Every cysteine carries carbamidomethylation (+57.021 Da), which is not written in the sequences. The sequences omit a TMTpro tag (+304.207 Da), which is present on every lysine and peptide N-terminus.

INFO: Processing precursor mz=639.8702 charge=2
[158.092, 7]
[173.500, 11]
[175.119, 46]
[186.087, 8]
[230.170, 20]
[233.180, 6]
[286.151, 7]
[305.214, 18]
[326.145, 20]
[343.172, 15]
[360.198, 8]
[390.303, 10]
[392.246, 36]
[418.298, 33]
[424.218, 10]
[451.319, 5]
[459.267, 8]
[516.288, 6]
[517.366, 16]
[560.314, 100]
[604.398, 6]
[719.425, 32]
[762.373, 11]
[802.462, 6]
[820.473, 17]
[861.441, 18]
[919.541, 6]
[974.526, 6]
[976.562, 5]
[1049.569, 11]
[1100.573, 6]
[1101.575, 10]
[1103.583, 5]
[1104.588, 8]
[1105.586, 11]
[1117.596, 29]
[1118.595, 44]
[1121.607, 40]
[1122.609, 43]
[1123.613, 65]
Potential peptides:
1. LVSDTVGQR	confident
Modifications: only the fixed ones | Chemical formula: C48[13C]7H96N14[15N]2O18 | Bond coverage: 8 of 8 | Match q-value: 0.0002 | Precursor neutral mass: 1277.726 Da | Order not shown by the fragments: none
Peak annotations: y(1)-NH3+ 158.092; y(1)+ 175.119; int. GQ 186.087; y(2)-NH3+ 286.151; whole tag 305.214; y(3)-NH3+ 343.172; y(3)+ 360.198; a(1)+ 390.303; b(1)+ 418.298; y(4)+ 459.267; b(2)+ 517.366; y(5)+ 560.314; b(3)+ 604.398; b(4)+ 719.425; y(7)+ 762.373; b(5)-H2O+ 802.462; b(5)+ 820.473; y(8)+ 861.441; b(6)+ 919.541; b(7)+ 976.562

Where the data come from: Biological source: Rattus norvegicus. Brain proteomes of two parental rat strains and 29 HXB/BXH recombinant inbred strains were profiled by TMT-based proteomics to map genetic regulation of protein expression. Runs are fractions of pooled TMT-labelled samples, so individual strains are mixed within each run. Recorded for this sample: material: whole brain. Digest: trypsin. For these measurements the instrument was Orbitrap Fusion and fragmentation was done by HCD.